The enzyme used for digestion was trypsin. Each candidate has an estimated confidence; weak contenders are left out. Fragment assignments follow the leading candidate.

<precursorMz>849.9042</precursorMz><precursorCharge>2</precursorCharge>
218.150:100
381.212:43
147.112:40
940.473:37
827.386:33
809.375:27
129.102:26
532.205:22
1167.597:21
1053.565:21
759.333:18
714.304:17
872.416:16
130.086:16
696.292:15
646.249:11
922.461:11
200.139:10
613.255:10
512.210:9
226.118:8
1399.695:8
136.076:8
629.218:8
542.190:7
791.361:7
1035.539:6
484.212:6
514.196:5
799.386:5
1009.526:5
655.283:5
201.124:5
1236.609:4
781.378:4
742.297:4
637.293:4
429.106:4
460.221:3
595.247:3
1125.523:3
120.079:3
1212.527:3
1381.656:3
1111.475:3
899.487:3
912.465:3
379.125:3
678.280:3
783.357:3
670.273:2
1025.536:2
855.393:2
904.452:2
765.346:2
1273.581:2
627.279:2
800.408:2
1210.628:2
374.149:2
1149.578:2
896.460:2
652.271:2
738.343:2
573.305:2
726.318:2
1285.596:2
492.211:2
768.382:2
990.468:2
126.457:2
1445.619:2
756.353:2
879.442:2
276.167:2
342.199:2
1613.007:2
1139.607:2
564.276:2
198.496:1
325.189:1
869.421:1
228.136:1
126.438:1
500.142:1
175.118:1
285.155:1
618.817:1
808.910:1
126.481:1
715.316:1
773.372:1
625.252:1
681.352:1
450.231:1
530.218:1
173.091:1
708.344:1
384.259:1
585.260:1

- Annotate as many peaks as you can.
  - 129.102: y1-18
- 130.086: y1-17
- 136.076: Imm-Y
- 147.112: y1
- 173.091: b2
- 200.139: y2-18
- 201.124: y2-17
- 218.150: y2
- 379.125: int(LNC(triox))
- 381.212: y3
- 429.106: int(NC(triox)Y)
- 484.212: a5
- 492.211: int(LLNC(triox))
- 500.142: int(NC(triox)YA)
- 512.210: b5
- 514.196: y4-18
- 532.205: y4
- 542.190: int(LNC(triox)Y)
- 585.260: a6
- 595.247: b6-18
- 613.255: b6
- 629.218: y5-17
- 646.249: y5
- 696.292: b7-18
- 714.304: b7
- 759.333: y6
- 809.375: b8-18
- 827.386: b8
- 855.393: y7-17
- 872.416: y7
- 922.461: b9-18
- 940.473: b9
- 1035.539: b10-18
- 1139.607: a11
- 1149.578: b11-18
- 1167.597: b11

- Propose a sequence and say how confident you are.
    ATSDHTTLLLNC(triox)YAK 0.90